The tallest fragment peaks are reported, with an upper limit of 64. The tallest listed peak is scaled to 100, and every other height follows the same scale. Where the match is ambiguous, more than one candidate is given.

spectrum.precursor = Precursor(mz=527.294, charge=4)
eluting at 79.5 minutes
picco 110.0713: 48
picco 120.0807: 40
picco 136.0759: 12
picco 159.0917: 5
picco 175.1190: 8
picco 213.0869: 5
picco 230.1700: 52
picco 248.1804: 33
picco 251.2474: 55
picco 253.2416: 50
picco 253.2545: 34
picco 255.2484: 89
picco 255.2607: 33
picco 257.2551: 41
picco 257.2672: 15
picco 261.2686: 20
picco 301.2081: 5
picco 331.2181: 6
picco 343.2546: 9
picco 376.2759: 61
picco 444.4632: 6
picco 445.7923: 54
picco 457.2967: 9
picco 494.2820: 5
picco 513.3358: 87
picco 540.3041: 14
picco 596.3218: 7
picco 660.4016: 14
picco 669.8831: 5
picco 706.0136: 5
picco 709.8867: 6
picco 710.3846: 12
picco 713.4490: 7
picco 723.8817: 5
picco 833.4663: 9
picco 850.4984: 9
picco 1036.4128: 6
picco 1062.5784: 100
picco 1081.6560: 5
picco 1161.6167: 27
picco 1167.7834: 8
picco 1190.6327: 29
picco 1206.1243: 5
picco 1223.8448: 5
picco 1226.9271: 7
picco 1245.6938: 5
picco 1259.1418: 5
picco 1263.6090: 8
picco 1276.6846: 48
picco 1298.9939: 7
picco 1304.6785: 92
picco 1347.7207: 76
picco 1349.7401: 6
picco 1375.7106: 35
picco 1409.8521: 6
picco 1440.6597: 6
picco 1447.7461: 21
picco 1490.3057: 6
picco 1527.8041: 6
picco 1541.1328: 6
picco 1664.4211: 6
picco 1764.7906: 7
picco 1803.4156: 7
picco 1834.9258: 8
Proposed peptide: [+229.1629]-TYSIRPDQNAAFHK[+229.1629]
P(correct): 0.99
Mods: a TMT 6/10/11-plex tag on the N-terminus and a TMT 6/10/11-plex tag on K14
Theoretical neutral mass: 2105.1424 Da
Cleavages seen: 10 of 13
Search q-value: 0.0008
Protein's organism: Cyprinodon variegatus
Neutral mass: 2105.147 Da
Assigned peaks:
y1: 376.28
y2: 513.34
y3: 660.40
b1: 331.22
b2: 494.28
b5: 850.50
b7: 1062.58
b8: 1190.63
b9: 1304.68
b10: 1375.71
b11(2+): 723.88
b5-NH3: 833.47
a9: 1276.68
a10: 1347.72
H immonium: 110.07
F immonium: 120.08
Y immonium: 136.08
cleaved tag: 230.17

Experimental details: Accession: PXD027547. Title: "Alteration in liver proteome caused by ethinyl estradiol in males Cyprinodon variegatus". Sample source (organism): Cyprinodon variegatus. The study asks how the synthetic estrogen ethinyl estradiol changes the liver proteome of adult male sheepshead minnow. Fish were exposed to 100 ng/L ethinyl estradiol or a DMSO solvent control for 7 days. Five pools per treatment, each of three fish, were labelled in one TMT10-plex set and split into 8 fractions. The protein sample was treated with trypsin for digestion. Data acquired on LTQ Orbitrap Elite.